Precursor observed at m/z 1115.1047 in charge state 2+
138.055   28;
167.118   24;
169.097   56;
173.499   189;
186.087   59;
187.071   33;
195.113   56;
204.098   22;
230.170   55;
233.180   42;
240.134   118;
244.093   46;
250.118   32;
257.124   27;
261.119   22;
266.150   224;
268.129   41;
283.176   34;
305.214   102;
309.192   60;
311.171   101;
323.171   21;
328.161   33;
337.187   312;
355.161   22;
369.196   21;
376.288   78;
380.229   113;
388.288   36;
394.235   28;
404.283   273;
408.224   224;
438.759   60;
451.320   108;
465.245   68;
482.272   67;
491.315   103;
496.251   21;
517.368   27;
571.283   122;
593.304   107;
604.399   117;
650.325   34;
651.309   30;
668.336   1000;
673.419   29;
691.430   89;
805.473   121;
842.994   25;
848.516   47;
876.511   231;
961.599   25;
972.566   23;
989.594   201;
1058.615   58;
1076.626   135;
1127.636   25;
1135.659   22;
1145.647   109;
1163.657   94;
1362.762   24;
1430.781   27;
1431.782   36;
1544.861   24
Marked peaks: 204.098 is y2, 261.119 is y3, 571.283 is y7, 668.336 is y8, 404.283 is b1, 491.315 is b2, 604.399 is b3, 691.430 is b4, 805.473 is b5, 876.511 is b6, 989.594 is b7, 1076.626 is b8, 1163.657 is b9, 186.087 is y2-H2O, 187.071 is y2-NH3, 244.093 is y3-NH3, 651.309 is y8-NH3, 673.419 is b4-H2O, 972.566 is b7-NH3, 1058.615 is b8-H2O, 1145.647 is b9-H2O, 1430.781 is b12-H2O, 1544.861 is b13-NH3, 376.288 is a1, 848.516 is a6, 961.599 is a7, 1135.659 is a9, 167.118 is internal PP-CO, 169.097 is internal PA, 195.113 is internal PP, 240.134 is internal PAA, 257.124 is internal AGQ, 266.150 is internal PPA, 311.171 is internal PAAA, 328.161 is internal AAGQ, 337.187 is internal PPAA, 408.224 is internal PPAAA, 465.245 is internal PPAAAG, 496.251 is internal PAAAGQ, 305.214 is cleaved tag, 1431.782 is b12-H2O iso1
Sequence: [TMTpro]-VSLSNALSSPTSLPPAAAGQG
Posterior probability: 0.99
Not ruled out: nothing close
Monoisotopic mass: 2228.1973 Da
Error: -1.1 ppm
Matched intensity: 79%
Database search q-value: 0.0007
Order taken from the database: P10-L13, P15-A18, Q20-G21

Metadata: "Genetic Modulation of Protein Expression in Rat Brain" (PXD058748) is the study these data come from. Taxonomy: Rattus norvegicus. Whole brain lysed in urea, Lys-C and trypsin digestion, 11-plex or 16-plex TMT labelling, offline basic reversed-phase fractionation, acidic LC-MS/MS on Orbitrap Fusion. Proteolytic enzyme: trypsin. The spectra come from Orbitrap Fusion, and fragmentation was by HCD.